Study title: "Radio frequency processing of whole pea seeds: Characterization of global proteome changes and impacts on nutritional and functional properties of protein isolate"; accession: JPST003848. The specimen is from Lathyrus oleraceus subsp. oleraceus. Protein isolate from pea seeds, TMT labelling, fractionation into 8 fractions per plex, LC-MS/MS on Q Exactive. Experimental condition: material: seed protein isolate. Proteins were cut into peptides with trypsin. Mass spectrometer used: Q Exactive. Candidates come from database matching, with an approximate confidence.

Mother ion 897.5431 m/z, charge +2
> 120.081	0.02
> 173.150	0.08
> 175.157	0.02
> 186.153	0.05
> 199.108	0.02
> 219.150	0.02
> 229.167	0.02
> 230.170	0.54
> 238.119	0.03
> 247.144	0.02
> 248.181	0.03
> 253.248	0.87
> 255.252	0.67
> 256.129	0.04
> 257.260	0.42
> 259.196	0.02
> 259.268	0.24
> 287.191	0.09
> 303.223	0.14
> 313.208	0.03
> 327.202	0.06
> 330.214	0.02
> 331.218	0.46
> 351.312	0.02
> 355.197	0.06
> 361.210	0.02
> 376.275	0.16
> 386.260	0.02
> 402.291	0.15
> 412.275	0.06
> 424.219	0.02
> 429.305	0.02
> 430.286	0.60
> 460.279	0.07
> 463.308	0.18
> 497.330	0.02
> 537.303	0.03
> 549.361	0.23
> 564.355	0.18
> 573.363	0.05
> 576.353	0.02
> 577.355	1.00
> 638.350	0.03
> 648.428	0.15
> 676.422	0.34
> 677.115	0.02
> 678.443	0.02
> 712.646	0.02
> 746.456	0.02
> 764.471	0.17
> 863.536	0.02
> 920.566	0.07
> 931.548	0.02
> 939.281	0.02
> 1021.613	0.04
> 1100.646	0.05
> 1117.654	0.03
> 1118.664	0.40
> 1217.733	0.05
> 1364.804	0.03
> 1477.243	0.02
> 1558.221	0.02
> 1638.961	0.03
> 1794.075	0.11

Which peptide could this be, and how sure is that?
(tmt)-TVFVPTGVSLTSK(tmt) (almost certain)

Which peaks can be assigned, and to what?
immonium F at 120.081, internal PT at 199.108, internal VF-CO at 219.150, tag ion at 230.170, internal PTG-H2O at 238.119, internal VF at 247.144, internal PTG at 256.129, a1 at 303.223, b1 at 331.218, internal VPTG at 355.197, y1 at 376.275, a2 at 402.291, b2-H2O at 412.275, b2 at 430.286, y2 at 463.308, a3 at 549.361, y3 at 564.355, b3 at 577.355, a4 at 648.428, b4 at 676.422, y5-H2O at 746.456, y5 at 764.471, y6 at 863.536, y7 at 920.566, b7 at 931.548, y8 at 1021.613, y9-H2O at 1100.646, b9 at 1117.654, y9 at 1118.664, y10 at 1217.733, y11 at 1364.804, p at 1794.075

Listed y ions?
y1, y2, y3, y5, y6, y7, y8, y9, y10 and y11.

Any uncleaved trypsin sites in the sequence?
It has none.